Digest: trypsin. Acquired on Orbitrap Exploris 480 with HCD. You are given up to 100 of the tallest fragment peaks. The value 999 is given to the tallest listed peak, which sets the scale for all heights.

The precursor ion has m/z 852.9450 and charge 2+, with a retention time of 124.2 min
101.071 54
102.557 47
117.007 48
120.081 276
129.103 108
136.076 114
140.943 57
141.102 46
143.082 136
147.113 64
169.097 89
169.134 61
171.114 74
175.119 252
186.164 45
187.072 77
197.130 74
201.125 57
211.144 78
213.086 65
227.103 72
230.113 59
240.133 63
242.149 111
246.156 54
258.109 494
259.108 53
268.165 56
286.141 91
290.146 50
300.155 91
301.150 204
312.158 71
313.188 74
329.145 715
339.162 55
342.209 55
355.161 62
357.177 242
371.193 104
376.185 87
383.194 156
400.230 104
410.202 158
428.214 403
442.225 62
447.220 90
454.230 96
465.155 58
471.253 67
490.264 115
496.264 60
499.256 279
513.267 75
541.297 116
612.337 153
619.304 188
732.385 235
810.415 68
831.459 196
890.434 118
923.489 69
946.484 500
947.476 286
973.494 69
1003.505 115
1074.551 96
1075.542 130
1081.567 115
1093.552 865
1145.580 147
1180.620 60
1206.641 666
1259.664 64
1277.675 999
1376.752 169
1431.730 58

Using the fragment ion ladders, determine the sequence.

The 2+ precursor at m/z 852.9450 corresponds to a neutral mass of 1703.875 Da.

y series, read from the C-terminus, beginning at water plus a proton (19.018):
y1 175.119: +156.101 = R
y2 290.146: +115.027 = D
y4 490.264: +200.118 = possibly L/I + S, or T + V
y5 619.304: +129.040 = E
y6 732.385: +113.081 = L/I
y7 831.459: +99.074 = V
y8 946.484: +115.025 = D
y9 1093.552: +147.068 = F
y10 1206.641: +113.089 = L/I
y11 1277.675: +71.034 = A
y12 1376.752: +99.077 = V
Last y ion to MH+: 328.13 = residues not identified by this step

b series (read from the N-terminus; start 1.007, a proton):
b2 143.082: +142.075 = perhaps A + A
b3 258.109: +115.027 = D
b4 329.145: +71.036 = A
b5 428.214: +99.069 = V
b6 499.256: +71.042 = A
b7 612.337: +113.081 = L/I
b? 973.494: +361.157 = residues not identified by this step

That gives [142.075]DAVALFDVLE[200.118]DR; these steps do not settle the rest. Read L as L or I.

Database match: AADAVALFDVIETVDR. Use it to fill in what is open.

AA weighs 142.074, for the gap of 142.075.
TV weighs 200.116, for the gap of 200.118.
Its calculated mass is 1703.873 Da, and the precursor gives 1703.875.

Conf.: almost certain, 99%
Peak annotations:
ion	m/z
y11	1277.68
y9	1093.55
b4	329.15
y10	1206.64
y8	946.48
b3	258.11
b5	428.21
b6	499.26
immonium F	120.08
y1	175.12
internal ADAV	357.18
y6	732.39
a4	301.15
y7	831.46
y5	619.30
y12	1376.75
b5-H2O	410.20
b7	612.34
b2	143.08
y9-H2O	1075.54
y4	490.26
internal AVA	242.15
internal DAV	286.14
internal LFD	376.19
internal AD	187.07
internal AV	171.11
b10	973.49
a6	471.25
y11-H2O	1259.66
a3	230.11
internal TV	201.13
y2	290.15